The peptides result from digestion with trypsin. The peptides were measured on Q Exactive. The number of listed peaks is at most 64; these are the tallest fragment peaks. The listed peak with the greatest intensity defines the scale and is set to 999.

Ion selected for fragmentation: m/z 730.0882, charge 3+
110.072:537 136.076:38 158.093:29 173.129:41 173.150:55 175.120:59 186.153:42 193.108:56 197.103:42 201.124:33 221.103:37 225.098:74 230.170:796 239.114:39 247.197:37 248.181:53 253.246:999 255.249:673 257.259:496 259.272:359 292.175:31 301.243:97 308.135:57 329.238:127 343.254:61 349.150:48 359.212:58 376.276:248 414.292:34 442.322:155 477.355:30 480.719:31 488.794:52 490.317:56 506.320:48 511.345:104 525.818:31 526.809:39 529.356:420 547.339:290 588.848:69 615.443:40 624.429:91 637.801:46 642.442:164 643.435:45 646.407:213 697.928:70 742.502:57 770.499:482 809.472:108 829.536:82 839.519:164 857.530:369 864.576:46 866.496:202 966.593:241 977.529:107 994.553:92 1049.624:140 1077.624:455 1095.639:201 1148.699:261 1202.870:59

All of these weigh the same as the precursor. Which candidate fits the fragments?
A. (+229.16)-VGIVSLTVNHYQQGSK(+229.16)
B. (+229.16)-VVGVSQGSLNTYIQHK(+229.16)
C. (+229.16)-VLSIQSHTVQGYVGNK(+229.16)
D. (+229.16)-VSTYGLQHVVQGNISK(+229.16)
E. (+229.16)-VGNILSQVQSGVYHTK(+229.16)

Option C: (+229.16)-VLSIQSHTVQGYVGNK(+229.16). Matched b and y ions stand at 2 for A, 2 for B, 14 for C, 2 for D and 2 for E.

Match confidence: confident
Annotation:
376.276 y(1)
490.317 y(2)
547.339 y(3)
646.407 y(4)
809.472 y(5)
866.496 y(6)
994.553 y(7)
329.238 b(1)
442.322 b(2)
529.356 b(3)
642.442 b(4)
770.499 b(5)
857.530 b(6)
1095.639 b(8)
977.529 y(7)-NH3
511.345 b(3)-H2O
624.429 b(4)-H2O
839.519 b(6)-H2O
488.794 b(7)-H2O^2
1077.624 b(8)-H2O
588.848 b(9)-H2O^2
301.243 a(1)
742.502 a(5)
829.536 a(6)
173.129 int LS-CO
197.103 int SH-CO
201.124 int LS
221.103 int HT-H2O
225.098 int SH
239.114 int HT
349.150 int QGY
110.072 H immonium
136.076 Y immonium
230.170 tag ion